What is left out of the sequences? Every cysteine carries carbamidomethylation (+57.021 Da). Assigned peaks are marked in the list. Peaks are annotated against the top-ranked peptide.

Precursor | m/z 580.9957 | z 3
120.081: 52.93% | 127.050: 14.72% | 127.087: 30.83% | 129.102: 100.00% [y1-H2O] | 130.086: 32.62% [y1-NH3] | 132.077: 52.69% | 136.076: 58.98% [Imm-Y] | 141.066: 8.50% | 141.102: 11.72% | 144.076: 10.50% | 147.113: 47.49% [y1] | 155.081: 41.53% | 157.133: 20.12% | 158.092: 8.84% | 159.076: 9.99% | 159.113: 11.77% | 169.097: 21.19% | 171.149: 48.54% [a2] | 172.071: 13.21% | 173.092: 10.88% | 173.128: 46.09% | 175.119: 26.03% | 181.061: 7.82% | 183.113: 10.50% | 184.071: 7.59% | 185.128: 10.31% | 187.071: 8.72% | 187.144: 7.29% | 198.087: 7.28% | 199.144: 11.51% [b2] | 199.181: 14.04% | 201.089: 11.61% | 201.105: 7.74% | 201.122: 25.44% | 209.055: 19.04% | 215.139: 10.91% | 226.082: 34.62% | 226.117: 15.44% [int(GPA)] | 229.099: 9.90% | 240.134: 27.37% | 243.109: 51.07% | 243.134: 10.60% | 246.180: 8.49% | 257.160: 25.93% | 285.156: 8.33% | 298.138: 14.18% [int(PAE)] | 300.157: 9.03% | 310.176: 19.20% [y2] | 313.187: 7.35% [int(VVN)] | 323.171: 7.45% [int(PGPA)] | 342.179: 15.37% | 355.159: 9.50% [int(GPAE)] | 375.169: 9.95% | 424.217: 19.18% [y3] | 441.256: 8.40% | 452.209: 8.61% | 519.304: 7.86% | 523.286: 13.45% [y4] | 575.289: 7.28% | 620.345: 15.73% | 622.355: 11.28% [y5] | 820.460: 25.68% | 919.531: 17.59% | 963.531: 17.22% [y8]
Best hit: VVPGPAEKPMIVVNYK
Certainty: fairly confident
Could also be: nothing close
PTMs: none
Calculated mass: 1739.9644 Da
Error: +0.5 ppm
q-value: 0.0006
Neutral mass: 1739.965 Da

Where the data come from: Cleaved with trypsin. Fragmentation method: HCD.